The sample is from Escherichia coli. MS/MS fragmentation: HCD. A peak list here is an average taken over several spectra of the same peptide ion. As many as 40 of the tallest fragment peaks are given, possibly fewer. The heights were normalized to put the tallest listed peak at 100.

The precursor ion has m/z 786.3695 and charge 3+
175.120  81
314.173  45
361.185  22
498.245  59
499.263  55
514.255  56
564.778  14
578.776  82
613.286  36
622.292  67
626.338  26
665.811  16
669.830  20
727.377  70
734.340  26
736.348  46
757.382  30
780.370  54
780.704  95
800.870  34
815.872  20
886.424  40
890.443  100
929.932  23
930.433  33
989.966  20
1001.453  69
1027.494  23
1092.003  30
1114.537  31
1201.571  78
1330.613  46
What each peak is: 175.120: y1, 361.185: y3, 498.245: y4, 626.338: y5, 757.382: y6, 886.424: y7, 1001.453: y8, 1114.537: y9, 1201.571: y10, 1330.613: y11, 665.811: y11^2, 734.340: y12^2, 815.872: y13^2, 929.932: y15^2, 499.263: b4, 727.377: b6, 890.443: b7, 1027.494: b8, 514.255: b8^2, 578.776: b9^2, 622.292: b10^2, 736.348: b12^2, 800.870: b13^2, 930.433: b15^2, 1092.003: b18^2, 613.286: b10-H2O^2, 669.830: b11-H2O^2, 989.966: b16-H2O^2, 780.370: prec-H2O^3, 780.704: prec-NH3^3
Candidate sequences:
  RLNDVEYHESIDEMKHADR - 0.99
Mods: none
Chemical formula: C98H153N31O35S
Theoretical neutral mass: 2356.0866 Da
Matched intensity: 96%
Cleavages seen: 13 of 18
Source protein: Bacterioferritin (bfr, P0ABD3)
Protein positions: 39-57
Taxon: Escherichia coli
Order not fixed by the main ion series: R1-D4, V5-E6, A17-D18